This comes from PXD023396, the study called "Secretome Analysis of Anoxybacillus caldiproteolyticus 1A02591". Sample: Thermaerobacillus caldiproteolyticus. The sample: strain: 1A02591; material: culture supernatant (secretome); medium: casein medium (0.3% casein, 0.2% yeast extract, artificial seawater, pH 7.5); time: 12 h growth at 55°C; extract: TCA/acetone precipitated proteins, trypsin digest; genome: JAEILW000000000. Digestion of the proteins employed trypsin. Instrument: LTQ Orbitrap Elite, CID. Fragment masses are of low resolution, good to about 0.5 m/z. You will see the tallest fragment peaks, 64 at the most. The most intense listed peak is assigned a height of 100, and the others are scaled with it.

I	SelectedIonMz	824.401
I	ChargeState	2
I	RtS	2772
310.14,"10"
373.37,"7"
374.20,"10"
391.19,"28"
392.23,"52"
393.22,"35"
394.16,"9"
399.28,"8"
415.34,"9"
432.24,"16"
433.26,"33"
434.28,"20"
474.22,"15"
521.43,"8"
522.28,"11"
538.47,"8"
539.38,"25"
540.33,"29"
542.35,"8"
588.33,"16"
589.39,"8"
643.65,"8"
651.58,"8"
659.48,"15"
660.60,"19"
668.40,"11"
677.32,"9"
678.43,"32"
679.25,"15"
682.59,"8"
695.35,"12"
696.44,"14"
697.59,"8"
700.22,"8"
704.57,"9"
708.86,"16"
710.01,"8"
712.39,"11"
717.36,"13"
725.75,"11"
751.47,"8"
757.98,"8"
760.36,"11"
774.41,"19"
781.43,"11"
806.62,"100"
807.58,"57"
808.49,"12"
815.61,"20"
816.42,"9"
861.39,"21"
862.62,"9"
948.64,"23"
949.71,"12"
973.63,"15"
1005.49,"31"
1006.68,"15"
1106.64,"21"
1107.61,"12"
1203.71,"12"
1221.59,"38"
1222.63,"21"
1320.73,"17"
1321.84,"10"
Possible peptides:
1) ITIVDTGSSDANGGANR, 0.99
Elemental formula: C65H110N22O28
Theoretical neutral mass: 1646.7860 Da
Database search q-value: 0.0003
Protein's organism: Thermaerobacillus caldiproteolyticus
Residues the ladder does not order: I1-T2, G7-S8, G13-R17
Fragment ions:
474.22: y5
542.35: b5
588.33: y6
589.39: y6 isotope
659.48: y7
682.59: b7-H2O
717.36: y15++
774.41: y8
815.61: p-H2O++
861.39: y9
1005.49: y11
1006.68: y11 isotope
1106.64: y12
1107.61: y12 isotope
1221.59: y13
1222.63: y13 isotope
1320.73: y14
1321.84: y14 isotope